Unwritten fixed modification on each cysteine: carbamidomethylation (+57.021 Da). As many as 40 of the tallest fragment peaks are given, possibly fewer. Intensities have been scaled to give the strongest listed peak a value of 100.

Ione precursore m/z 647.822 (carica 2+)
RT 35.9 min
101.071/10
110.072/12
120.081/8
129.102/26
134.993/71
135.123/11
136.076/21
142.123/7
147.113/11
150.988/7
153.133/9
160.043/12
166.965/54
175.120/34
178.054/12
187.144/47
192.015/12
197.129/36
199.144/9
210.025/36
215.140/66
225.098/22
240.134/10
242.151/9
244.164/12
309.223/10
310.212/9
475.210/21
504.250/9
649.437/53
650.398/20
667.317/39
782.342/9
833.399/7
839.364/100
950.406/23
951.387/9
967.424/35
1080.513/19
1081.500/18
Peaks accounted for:
ion	m/z
y1 +R	175.120
y4 +NQS	504.250
y5 +Y	667.317
y6 +D	782.342
y7 +G	839.364
y8 +Q	967.424
y9 +L	1080.513
b2 +LT	215.140
y8-NH3	950.406
y8-H2O²⁺	475.210
b2-H2O	197.129
b3-H2O	310.212
a2	187.144
LQ internal	242.151
imm(Q)	101.071
imm(Y)	136.076
Plausible peptides:
#1 LTLQGDYNQSR, probability 0.99
Modified residues: none; Chemical formula: C54H87N17O20; Bonds covered: 7 of 10; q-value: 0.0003; Neutral mass: 1293.629 Da; Order taken from the database: L1-T2, N8-S10

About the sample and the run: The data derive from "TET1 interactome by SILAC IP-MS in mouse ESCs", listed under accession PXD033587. Material from Mus musculus was analysed. Sample conditions: material: embryonic stem cells; silac mix: Tet1 FLAG IP (light) vs empty vector IP (heavy). Proteins were digested with trypsin. Tandem mass spectra were obtained on LTQ Orbitrap Velos by means of HCD fragmentation.